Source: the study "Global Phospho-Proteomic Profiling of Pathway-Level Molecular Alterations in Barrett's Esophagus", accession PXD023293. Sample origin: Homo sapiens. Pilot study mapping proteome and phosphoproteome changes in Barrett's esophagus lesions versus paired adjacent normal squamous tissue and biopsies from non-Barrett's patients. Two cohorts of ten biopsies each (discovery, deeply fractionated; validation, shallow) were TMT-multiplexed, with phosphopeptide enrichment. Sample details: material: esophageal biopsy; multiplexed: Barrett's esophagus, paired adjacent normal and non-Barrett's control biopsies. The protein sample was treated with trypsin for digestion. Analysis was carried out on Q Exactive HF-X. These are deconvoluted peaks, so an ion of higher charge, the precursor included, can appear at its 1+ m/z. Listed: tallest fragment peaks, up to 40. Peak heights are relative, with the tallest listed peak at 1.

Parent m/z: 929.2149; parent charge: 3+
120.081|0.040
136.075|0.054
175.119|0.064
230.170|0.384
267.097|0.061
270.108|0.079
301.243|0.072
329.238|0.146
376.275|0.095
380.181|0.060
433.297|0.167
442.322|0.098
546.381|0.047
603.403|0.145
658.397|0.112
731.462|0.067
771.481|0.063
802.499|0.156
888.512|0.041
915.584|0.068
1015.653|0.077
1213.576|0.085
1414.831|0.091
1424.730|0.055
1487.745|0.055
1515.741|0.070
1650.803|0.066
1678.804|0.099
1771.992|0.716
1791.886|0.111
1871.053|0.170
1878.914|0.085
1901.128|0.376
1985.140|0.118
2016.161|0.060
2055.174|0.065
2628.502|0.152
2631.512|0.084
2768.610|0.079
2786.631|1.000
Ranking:
* (tmt)-VISELN(deam)GK(tmt)NIEDVIAQGIGK(tmt), 80%
* (tmt)-VISELNGK(tmt)N(deam)IEDVIAQGIGK(tmt), 15%
The site of the modification is ambiguous.
Protein match: Large ribosomal subunit protein P2 (RPLP2, P05387)
Position in protein: 42-61
Taxon: Homo sapiens
Observed mass: 2784.623 Da
Matched peaks (first sequence): {"230.17": "tag ion", "301.24": "a1", "329.24": "b1", "376.28": "y1", "433.30": "y2", "442.32": "b2", "546.38": "y3", "603.40": "y4", "658.40": "b4", "731.46": "y5", "771.48": "b5", "802.50": "y6", "915.58": "y7", "1414.83": "b9", "1771.99": "b12", "1871.05": "b13", "2055.17": "b15"}